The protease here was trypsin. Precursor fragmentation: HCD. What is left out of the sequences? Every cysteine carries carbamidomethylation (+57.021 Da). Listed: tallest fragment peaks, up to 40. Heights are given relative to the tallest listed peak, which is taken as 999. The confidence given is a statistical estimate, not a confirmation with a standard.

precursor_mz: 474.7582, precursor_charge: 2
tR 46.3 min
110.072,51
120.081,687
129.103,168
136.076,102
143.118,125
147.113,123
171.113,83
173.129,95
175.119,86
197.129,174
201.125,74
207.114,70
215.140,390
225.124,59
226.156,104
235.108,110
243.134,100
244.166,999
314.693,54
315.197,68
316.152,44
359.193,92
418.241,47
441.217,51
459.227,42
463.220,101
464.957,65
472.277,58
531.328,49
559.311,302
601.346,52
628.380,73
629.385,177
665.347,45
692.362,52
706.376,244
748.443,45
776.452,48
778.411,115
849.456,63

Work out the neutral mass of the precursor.
Using (m/z − 1.00728) × 2, the mass is 947.502 Da.

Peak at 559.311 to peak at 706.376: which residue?
The separation is 147.065, consistent with phenylalanine (F) at residue mass 147.068.

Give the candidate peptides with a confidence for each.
{"ELFSIDPK": "99%"}

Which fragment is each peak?
120.081 imm(F)
129.103 y1-H2O
147.113 y1
173.129 SI-CO internal
201.125 SI internal
207.114 FS-CO internal
215.140 a2
225.124 b2-H2O
226.156 y2-H2O
235.108 FS internal
243.134 b2
244.166 y2
316.152 SID internal
359.193 y3
459.227 b4-H2O
463.220 FSID internal
472.277 y4
559.311 y5
706.376 y6

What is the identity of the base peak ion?
The peak at m/z 244.166 is y2: the last 2 residues (PK), charge 1+.

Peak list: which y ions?
y1, y2, y3, y4, y5 and y6.

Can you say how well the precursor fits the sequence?
The calculated m/z equals 474.7555; accordingly, the error equals +5.7 ppm.

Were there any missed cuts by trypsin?
Missed cleavages: none.